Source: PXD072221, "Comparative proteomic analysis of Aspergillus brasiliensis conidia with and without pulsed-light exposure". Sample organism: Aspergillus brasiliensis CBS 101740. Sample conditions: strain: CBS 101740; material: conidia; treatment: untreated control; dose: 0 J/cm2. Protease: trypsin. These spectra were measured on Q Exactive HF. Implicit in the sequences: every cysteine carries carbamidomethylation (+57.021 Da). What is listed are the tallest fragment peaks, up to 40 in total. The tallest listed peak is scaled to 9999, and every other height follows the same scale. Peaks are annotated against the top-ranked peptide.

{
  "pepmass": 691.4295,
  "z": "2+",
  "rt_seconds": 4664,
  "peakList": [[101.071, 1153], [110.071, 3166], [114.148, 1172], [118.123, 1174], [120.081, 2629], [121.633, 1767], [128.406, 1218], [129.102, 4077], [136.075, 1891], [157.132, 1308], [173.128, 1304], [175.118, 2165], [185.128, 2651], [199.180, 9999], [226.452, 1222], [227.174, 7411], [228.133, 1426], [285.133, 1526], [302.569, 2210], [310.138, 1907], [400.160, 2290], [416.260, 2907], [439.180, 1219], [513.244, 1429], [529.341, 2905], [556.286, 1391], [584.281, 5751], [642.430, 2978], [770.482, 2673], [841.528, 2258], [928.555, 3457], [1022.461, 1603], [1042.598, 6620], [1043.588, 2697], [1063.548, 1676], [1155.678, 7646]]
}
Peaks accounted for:
y(1)	175.118
y(4)	416.260
y(5)	529.341
y(6)	642.430
y(7)	770.482
y(8)	841.528
y(9)	928.555
y(10)	1042.598
y(11)	1155.678
b(2)	227.174
a(2)	199.180
int(LA-CO)	157.132
int(LA)	185.128
int(LN)	228.133
Imm-Q	101.071
Suggested sequence: LILNSAQLLGLAR - high, 99%
Modified residues: none
Chemical formula: C62H112N18O17
Theoretical neutral mass: 1380.8453 Da
Bond coverage: 9 of 12
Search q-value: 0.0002
Organism: Aspergillus brasiliensis
Precursor neutral mass: 1380.844 Da
Stretches of unproven order: G10-A12